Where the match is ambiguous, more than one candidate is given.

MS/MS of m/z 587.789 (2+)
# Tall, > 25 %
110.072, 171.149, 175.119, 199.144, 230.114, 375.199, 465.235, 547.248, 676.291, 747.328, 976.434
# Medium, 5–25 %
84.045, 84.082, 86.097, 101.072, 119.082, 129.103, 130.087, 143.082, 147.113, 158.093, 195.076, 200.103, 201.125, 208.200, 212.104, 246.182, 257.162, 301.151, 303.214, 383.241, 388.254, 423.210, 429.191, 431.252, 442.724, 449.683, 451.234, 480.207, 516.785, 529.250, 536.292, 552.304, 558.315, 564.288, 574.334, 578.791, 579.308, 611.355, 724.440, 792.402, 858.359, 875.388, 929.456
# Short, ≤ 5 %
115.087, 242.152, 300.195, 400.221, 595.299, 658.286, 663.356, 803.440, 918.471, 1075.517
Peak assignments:
747.328: y7
976.434: y9
171.149: a2
199.144: b2
676.291: y6
230.114: int. TQ
547.248: y5
175.119: y1
375.199: y3
875.388: y8
858.359: y8-NH3
301.151: int. TQA
429.191: y8-H2O^2
101.072: imm(Q)
201.125: int. VT
84.045: imm(E-H2O)
529.250: y10-H2O^2
212.104: int. TQ-H2O
480.207: y9-NH3^2
158.093: y1-NH3
300.195: b3
400.221: int. VTQA
658.286: y6-H2O
Rank 1: VVTQAEGDAER
Confidence: 0.99
PTMs: none
Share of listed intensity explained: 61%
Cleavages seen: 7 of 10
Likely co-fragmented peptide: AAGNHIVEHVK/2 at m/z 587.82, with b2 143.082, y1 147.113, b3 200.103, y2 246.182, y3 383.241, b6 564.288, y5 611.355, b7 663.356, y6 724.440, b8 792.402, b9 929.456

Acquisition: Species of origin: Burkholderia sp. H5.7(2011). Proteolysis was carried out with trypsin. The data come from Q Exactive.